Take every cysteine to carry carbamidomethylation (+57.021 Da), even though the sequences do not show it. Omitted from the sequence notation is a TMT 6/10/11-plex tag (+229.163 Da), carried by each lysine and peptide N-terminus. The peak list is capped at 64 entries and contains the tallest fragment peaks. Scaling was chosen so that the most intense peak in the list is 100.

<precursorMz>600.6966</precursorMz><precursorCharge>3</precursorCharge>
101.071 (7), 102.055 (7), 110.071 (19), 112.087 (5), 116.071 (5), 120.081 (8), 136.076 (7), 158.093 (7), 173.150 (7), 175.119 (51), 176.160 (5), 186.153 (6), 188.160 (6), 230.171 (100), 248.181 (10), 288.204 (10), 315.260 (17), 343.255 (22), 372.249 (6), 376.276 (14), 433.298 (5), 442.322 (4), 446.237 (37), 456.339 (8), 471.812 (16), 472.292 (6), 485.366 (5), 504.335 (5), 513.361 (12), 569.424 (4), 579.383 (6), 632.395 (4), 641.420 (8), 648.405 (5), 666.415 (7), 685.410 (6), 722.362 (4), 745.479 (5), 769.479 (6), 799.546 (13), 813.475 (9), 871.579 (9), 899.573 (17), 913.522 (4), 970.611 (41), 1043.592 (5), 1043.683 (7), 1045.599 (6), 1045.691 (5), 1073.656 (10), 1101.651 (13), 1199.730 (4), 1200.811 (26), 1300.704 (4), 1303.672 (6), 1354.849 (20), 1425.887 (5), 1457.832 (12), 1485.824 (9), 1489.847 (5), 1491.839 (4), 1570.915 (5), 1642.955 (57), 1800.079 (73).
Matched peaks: 175.119 (y1 +R) | 446.237 (y4 +AAE) | 1457.832 (y11) | 343.255 (b1 +L) | 513.361 (b3 +GI) | 641.420 (b4 +Q) | 769.479 (b5 +Q) | 1354.849 (b8 +LKD) | 1425.887 (b9 +A) | 158.093 (y1-NH3) | 315.260 (a1) | 485.366 (a3) | 1800.079 (precursor) | 101.071 (Imm-Q) | 102.055 (Imm-E) | 112.087 (Imm-R-NH3) | 230.171 (tag ion)
Matches:
1) LGIQQLKDAAER (confidence 0.98)
Mods: only the fixed ones | Formula: C73[13C]8H140N20[15N]2O23 | Monoisotopic mass: 1799.0671 Da | Mass error: +0.5 ppm | Explained intensity: 47% | Cleavages seen: 7 of 11 | Protein's organism: Homo sapiens | Observed mass: 1799.068 Da | Order not shown by the fragments: G2-I3, L6-D8, A10-E11

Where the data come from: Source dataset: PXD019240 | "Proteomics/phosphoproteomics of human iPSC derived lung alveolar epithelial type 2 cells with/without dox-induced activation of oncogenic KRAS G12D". In terms of species, the sample is from Homo sapiens. Sample details: strain: iPSC line with NKX2-1 GFP and SFTPC tdTomato reporters; material: iPSC-derived alveolar epithelial type 2 cells; genotype: doxycycline-inducible KRAS G12D in AAVS1; extract: whole proteome; tmt mix: doxycycline vs vehicle. Proteolysis was carried out with trypsin. Recorded on Q Exactive HF-X. Where isotope peaks gave a fragment's charge, it was converted to its singly charged m/z.